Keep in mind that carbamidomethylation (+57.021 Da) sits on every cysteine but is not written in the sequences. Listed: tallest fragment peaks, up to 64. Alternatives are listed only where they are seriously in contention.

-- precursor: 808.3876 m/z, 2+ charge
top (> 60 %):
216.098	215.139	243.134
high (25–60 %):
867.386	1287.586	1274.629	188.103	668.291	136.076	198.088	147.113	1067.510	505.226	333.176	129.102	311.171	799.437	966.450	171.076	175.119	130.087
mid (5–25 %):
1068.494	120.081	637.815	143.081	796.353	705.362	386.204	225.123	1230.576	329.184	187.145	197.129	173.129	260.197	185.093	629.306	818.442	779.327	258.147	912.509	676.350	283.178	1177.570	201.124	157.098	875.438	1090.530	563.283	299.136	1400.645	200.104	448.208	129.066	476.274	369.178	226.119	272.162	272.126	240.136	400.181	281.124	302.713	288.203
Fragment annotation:
* 147.113 = y(1) +K
* 333.176 = y(3) +GE
* 448.208 = y(4) +D
* 505.226 = y(5) +G
* 668.291 = y(6) +Y
* 796.353 = y(7) +Q
* 867.386 = y(8) +A
* 966.450 = y(9) +V
* 1067.510 = y(10) +T
* 1230.576 = y(11) +Y
* 1287.586 = y(12) +G
* 1400.645 = y(13) +L
* 216.098 = b(2) +NT
* 329.184 = b(3) +L
* 386.204 = b(4) +G
* 129.102 = y(1)-H2O
* 130.087 = y(1)-NH3
* 258.147 = y(2)-H2O
* 779.327 = y(7)-NH3
* 198.088 = b(2)-H2O
* 311.171 = b(3)-H2O
* 369.178 = b(4)-NH3
* 188.103 = a(2)
* 173.129 = internal-TV-CO
* 187.145 = internal-TL-CO
* 197.129 = internal-TL-H2O
* 200.104 = internal-AQ
* 201.124 = internal-TV
* 215.139 = internal-TL
* 272.162 = internal-TLG
* 136.076 = immonium Y
First choice: NTLGYTVAQYGDGEK, confident, 99%
Mods: none; Molecular formula: C70H106N18O26; Theoretical neutral mass: 1614.7526 Da; Error: +5.0 ppm; Protein: Calponin-homology (CH) domain-containing protein (fln-2, D0VWL6); Location: 1407-1421
Looks chimeric with: EIVPSNTAQAESEIK, 2+, precursor 808.41. Ions: b(2) 243.134, y(2) 260.197, y(4) 476.274, y(6) 676.350, y(11) 1177.570, y(12) 1274.629

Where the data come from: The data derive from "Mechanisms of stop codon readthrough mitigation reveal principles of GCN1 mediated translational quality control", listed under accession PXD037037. The study covers Caenorhabditis elegans and Homo sapiens. The protease here was trypsin. Instrument = Q Exactive HF; fragmentation = HCD.